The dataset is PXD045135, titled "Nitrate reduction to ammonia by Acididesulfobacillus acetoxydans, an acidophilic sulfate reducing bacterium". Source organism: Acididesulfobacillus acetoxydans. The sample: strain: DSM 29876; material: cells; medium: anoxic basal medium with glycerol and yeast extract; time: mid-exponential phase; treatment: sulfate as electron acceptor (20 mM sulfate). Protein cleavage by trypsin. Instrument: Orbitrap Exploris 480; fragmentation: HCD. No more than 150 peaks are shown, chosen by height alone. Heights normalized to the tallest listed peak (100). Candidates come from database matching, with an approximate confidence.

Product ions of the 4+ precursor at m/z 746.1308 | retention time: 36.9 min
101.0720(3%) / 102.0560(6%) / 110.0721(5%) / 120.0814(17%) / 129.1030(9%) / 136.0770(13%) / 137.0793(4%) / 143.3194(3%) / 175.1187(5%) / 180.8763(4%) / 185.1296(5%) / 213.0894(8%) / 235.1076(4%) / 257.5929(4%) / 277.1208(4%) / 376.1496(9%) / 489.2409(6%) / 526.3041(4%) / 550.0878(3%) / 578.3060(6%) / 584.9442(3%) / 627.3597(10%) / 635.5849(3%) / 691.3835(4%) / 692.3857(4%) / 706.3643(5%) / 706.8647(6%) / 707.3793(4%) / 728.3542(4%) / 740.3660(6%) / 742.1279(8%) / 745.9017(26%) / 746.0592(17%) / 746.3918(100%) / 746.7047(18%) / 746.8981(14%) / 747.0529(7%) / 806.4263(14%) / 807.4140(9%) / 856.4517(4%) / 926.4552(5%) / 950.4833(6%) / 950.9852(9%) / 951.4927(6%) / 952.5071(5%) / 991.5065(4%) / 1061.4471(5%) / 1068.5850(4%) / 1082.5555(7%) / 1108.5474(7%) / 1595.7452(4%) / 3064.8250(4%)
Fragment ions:
* 175.12 = y1+
* 526.30 = y4+
* 627.36 = y5+
* 1068.59 = y10+
* 706.36 = y13++
* 950.48 = y17++
* 578.31 = b5+
* 691.38 = b6+
* 806.43 = b7+
* 376.15 = int PDY
* 101.07 = Imm-Q
* 102.06 = Imm-E
* 110.07 = Imm-H
* 120.08 = Imm-F
* 136.08 = Imm-Y
* 137.08 = Imm-Y 13C
* 692.39 = b6+ 13C
* 706.86 = y13++ 13C
* 950.99 = y17++ 13C
* 951.49 = y17++ 13C2
Proposed sequence: HIQQALDFEPDYIIDDGGDLVTTIHR
Probability correct: 0.90
Mass error: +12.5 ppm; Explained intensity: 31%; Bond coverage: 9 of 25; Protein match: Adenosylhomocysteinase (ahcY, A0A8S0W2Z2); Taxon: Acididesulfobacillus acetoxydans; Observed mass: 2980.494 Da